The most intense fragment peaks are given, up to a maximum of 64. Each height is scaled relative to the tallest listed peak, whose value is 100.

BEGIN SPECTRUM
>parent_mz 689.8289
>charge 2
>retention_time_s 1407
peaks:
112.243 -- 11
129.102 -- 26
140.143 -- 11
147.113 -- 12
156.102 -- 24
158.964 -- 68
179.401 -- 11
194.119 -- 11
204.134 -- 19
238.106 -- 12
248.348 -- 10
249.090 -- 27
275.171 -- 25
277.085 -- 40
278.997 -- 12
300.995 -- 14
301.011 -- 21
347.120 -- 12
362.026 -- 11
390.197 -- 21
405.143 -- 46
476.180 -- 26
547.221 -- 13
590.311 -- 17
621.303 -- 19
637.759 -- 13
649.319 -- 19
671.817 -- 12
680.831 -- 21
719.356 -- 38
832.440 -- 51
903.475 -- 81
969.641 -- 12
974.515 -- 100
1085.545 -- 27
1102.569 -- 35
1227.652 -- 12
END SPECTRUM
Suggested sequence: M(ox)EQAALEK(lac)DAGK
Conf.: very likely
Runners-up: nothing close
PTMs: oxidation on M1 and lactylation on K8
Formula: C56H95N15O23S
Intensity explained: 66%
Precursor neutral mass: 1377.643 Da
Marked peaks: y1 at 147.113; y2 at 204.134; y3 at 275.171; y4 at 390.197; y5 at 590.311; y6 at 719.356; y7 at 832.440; y8 at 903.475; y9 at 974.515; y10 at 1102.569; b2 at 277.085; b3 at 405.143; b4 at 476.180; b5 at 547.221; y1-H2O at 129.102; y10-NH3 at 1085.545; a2 at 249.090; precursor-H2O²⁺ at 680.831

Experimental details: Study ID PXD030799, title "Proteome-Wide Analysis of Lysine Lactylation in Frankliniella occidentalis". Sample from Frankliniella sp. BIOUG14947-G11. Sample conditions: material: whole insect; extract: anti-lactyllysine immunoaffinity enrichment. enzyme=trypsin. Note that the data were acquired on Q Exactive HF with HCD fragmentation.